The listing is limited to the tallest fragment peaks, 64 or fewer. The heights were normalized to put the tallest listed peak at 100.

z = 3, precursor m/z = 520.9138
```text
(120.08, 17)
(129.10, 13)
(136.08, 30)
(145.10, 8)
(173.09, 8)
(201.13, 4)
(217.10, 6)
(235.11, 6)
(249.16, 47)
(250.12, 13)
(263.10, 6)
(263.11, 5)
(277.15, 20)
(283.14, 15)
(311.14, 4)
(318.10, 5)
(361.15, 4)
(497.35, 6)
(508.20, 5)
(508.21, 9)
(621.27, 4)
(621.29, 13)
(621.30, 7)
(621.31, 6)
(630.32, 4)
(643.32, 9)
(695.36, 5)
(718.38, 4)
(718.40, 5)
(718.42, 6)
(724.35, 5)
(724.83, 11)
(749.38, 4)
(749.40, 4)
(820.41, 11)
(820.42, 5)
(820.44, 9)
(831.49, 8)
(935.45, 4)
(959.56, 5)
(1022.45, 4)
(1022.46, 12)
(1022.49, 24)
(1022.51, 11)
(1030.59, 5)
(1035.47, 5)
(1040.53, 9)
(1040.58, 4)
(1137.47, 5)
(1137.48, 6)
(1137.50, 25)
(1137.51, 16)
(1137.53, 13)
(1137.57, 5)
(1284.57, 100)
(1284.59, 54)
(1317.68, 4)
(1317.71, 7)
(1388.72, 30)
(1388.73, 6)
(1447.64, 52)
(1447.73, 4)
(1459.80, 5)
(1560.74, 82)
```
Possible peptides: {"IYFDSDAKIEECK": 0.99}
Modifications: none
Elemental formula: C69H105N15O24S
Mass error: +1.2 ppm
Intensity explained: 47%
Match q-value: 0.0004
From protein: Mucolipin-2 (MCOLN2, Q8IZK6)
Observed mass: 1559.720 Da
Labelled peaks: 1284.57 = y(11); 1447.64 = y(12); 249.16 = a(2); 136.08 = imm. Y; 1022.49 = y(9); 277.15 = b(2); 120.08 = imm. F; 1137.51 = y(10); 283.14 = int(YF-CO); 621.29 = y(5); 129.10 = y(1)-H2O; 250.12 = y(2); 508.21 = y(4); 820.42 = y(7); 318.10 = int(DSD); 361.15 = y(3)-H2O; 311.14 = int(YF); 749.38 = y(6); 935.45 = y(8)
Probably mixed in: TAADTAAQITQRKW/3 at m/z 520.94, with 173.09 = b(2); 718.40 = y(5); 831.49 = y(6); 1030.59 = y(8); 1388.73 = y(12)

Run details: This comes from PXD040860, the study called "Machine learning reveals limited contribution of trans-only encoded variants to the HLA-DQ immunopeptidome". organism=Homo sapiens. Recorded for this sample: run type: fraction series; strain: IHW09090; material: HLA-homozygous B lymphoblastoid cells; medium: RPMI with 15% fetal bovine serum and sodium pyruvate; extract: HLA-DQ-bound peptides (SPVL3 antibody affinity eluate); fraction: RP-HPLC fraction 20. No protease step here; the peptides were measured undigested. Data were collected on TripleTOF 5600.